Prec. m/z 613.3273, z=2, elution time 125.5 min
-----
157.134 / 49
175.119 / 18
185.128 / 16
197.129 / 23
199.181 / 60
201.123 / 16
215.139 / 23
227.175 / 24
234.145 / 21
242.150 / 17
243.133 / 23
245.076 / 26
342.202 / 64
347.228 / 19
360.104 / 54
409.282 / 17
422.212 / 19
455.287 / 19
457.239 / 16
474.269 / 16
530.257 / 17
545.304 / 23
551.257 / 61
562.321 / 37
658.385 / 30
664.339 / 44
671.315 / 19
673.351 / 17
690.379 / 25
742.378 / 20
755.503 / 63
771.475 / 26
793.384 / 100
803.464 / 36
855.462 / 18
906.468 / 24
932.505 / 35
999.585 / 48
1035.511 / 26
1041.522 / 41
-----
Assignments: 157.13 a2 | 185.13 b2 | 242.15 b3 | 742.38 y6 | 855.46 y7 | 1041.52 y9
Matches:
#1 AIGEIGLDFYK [90%]
Mods: none | Bonds covered: 4 of 10 | Protein match: Radical SAM core domain-containing protein (aq_2060, O67843) | Species: Aquifex aeolicus | Observed mass: 1224.640 Da | Order not shown by the fragments: A1-I2, G6-K11

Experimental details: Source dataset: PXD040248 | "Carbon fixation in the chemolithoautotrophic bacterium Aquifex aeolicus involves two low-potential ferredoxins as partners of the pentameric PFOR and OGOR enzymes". Species sampled: Aquifex aeolicus. Experimental condition: strain: VF5; material: cells; medium: SME mineral medium with thiosulfate under H2/CO2; time: late exponential phase; extract: total protein extract (5% SDS), S-Trap digestion. Digestion of the proteins employed trypsin. Setup: Q Exactive, HCD.